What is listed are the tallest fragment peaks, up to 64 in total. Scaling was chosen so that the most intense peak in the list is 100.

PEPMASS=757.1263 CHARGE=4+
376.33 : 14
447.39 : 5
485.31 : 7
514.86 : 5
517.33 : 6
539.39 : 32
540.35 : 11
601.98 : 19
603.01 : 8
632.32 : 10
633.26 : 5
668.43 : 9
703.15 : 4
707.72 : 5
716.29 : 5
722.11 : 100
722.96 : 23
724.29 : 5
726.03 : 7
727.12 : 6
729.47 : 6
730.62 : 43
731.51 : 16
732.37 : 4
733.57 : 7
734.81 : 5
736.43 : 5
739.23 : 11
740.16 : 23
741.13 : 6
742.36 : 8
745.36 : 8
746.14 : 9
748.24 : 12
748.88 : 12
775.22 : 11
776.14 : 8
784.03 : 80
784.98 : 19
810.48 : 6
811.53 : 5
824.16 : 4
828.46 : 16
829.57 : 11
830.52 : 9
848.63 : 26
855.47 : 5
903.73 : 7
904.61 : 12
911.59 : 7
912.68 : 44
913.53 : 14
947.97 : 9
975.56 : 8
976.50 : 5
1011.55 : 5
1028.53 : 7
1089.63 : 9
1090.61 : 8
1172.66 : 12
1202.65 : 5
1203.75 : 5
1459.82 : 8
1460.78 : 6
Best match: LLGADSATVFNIQEPEEETANQEYK(+229.16) (90%)
Elemental formula: C129[13C]4H206N31[15N]O48
Explained intensity: 44%
Cleavages seen: 10 of 24
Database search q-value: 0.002
Order taken from the database: L1-T8, P15-Q22
Peak labels: 376.33: y(1), 539.39: y(2), 540.35: y(2) M+1, 601.98: b(12)++, 668.43: y(3), 729.47: b(8), 730.62: b(14)++, 784.03: y(11)++, 810.48: b(9)-H2O, 828.46: b(9), 829.57: b(9) M+1, 848.63: y(12)++, 912.68: y(13)++, 975.56: b(10), 976.50: b(10) M+1, 1089.63: b(11), 1202.65: b(12), 1203.75: b(12) M+1, 1459.82: b(14), 1460.78: b(14) M+1

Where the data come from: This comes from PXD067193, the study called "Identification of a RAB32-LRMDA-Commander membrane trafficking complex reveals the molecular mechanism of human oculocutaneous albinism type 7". Source organism: Homo sapiens. Protein cleavage by trypsin. Spectra were acquired by CID fragmentation. Fragment tolerance: 0.5 m/z.